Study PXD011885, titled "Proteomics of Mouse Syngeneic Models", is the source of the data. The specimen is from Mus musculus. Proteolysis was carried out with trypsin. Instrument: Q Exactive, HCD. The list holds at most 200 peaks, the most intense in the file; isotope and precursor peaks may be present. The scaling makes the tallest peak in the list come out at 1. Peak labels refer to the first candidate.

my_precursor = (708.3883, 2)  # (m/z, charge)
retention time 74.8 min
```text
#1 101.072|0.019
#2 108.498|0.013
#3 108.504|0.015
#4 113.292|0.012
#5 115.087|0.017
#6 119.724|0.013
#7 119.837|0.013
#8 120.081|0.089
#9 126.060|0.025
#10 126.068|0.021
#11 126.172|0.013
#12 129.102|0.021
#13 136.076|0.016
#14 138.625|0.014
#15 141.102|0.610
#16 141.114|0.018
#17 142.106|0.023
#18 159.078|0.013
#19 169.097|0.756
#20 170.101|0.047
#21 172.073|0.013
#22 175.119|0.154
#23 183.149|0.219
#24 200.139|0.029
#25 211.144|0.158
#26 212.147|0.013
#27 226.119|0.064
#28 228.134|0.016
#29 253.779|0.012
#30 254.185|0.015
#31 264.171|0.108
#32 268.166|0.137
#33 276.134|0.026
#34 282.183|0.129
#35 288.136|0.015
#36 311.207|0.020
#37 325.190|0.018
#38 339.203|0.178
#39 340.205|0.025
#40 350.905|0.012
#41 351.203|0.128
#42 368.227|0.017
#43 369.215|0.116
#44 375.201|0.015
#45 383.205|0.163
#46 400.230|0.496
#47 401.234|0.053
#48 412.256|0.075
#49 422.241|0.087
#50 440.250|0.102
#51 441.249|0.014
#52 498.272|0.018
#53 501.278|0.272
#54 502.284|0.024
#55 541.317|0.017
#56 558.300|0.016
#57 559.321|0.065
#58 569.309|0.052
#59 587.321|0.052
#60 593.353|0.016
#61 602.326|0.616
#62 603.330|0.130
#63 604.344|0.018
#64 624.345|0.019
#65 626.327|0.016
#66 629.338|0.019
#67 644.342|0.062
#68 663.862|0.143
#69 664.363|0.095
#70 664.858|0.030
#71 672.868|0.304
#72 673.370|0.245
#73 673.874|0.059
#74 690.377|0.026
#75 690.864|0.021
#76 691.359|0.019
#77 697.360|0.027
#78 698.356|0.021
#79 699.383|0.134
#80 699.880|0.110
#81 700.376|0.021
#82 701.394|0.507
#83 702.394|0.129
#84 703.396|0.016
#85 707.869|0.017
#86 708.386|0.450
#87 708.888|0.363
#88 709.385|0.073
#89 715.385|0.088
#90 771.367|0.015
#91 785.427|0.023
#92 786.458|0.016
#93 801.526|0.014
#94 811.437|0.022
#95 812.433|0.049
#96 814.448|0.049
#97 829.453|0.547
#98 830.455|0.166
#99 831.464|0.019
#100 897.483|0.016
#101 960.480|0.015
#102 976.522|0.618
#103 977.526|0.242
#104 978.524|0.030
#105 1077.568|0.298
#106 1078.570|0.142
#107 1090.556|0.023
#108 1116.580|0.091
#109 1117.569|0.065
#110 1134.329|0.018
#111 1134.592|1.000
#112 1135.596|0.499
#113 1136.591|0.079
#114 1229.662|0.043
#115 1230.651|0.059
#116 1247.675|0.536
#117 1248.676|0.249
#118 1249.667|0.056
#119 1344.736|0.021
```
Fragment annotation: y10 (1134.592); b2 (169.097); y8 (976.522); y5 (602.326); a2 (141.102); y7 (829.453); y11 (1247.675); y6 (701.394); y10 M+1 (1135.596); y3 (400.230); parent 2+ (708.386); parent 2+ M+1 (708.888); y12 2+ (672.868); y9 (1077.568); y4 (501.278); y11 M+1 (1248.676); y12 2+ M+1 (673.370); y8 M+1 (977.526); int PL-CO (183.149); b4 (339.203); y7 M+1 (830.455); y3-NH3 (383.205); int PL (211.144); y1 (175.119); y12-H2O 2+ (663.862); y9 M+1 (1078.570); int PLG (268.166); parent-H2O 2+ (699.383); y5 M+1 (603.330); b3 (282.183); y6 M+1 (702.394); y6 2+ (351.203); int PLGT (369.215); parent-H2O 2+ M+1 (699.880); b3-H2O (264.171); b5 (440.250); y12-H2O 2+ M+1 (664.363); y10-H2O (1116.580); Imm-F (120.081); b7 (715.385); b5-H2O (422.241); y10 M+2 (1136.591); a5 (412.256); parent 2+ M+2 (709.385); a6 (559.321); y10-NH3 (1117.569); int PQ (226.119); int PLGTFQ (644.342); y12 2+ M+2 (673.874); y11-NH3 (1230.651); y3 M+1 (401.234); b6-H2O (569.309); b6 (587.321); b8 (814.448); y7-NH3 (812.433); b2 M+1 (170.101); y11-H2O (1229.662); y8 M+2 (978.524); int QV-CO (200.139); int FQ (276.134); b4 M+1 (340.205); y4 M+1 (502.284); a2 M+1 (142.106); y7-H2O (811.437); y12 (1344.736); parent-H2O 2+ M+2 (700.376); a4 (311.207); y11 2+ (624.345); y7 M+2 (831.464); Imm-Q (101.072); b9-H2O (897.483); y6 M+2 (703.396); int QV (228.134); a3 (254.185); int FQV (375.201); b5 M+1 (441.249); int GT (159.078); int PL M+1 (212.147)
Match: APLGTFQVTTPQR 0.99
Modified residues: none; Precursor error: +3.7 ppm; Matched intensity: 94%; Source protein: Delta(14)-sterol reductase LBR (Lbr, Q3U9G9); Location: 203-215; Residues whose order the peaks leave open: P11-Q12